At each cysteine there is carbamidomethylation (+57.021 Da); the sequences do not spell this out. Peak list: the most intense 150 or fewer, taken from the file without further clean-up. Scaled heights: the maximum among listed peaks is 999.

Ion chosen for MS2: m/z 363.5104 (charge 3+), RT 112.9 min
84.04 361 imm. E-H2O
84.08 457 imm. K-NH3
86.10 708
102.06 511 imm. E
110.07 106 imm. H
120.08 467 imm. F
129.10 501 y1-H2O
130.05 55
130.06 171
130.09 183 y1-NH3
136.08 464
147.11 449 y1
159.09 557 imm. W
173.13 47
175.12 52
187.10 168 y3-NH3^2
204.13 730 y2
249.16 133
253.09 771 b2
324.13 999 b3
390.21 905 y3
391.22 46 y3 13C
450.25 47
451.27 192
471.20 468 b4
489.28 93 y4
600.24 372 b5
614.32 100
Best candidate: DHAFEVWGK - almost certain, 99%
Chemical formula: C51H69N13O14; Monoisotopic mass: 1087.5087 Da; Bonds covered: 7 of 8; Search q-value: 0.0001; From protein: TIGR04255 family protein (PP_0018, Q88RW1); Position in protein: 270-278; Precursor neutral mass: 1087.509 Da

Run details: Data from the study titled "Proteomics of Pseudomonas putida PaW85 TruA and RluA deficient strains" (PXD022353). Sample: Pseudomonas putida KT2440. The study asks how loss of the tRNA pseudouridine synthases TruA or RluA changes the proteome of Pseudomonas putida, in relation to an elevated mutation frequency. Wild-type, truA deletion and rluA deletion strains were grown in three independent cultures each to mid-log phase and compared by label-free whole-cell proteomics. Experimental condition: strain: PaW85 (KT2440 isogenic); material: whole cells; genotype: truA deletion; medium: M9 glucose + casamino acids; time: mid-log phase. Digestion was done with trypsin. Acquisition was done on LTQ Orbitrap XL.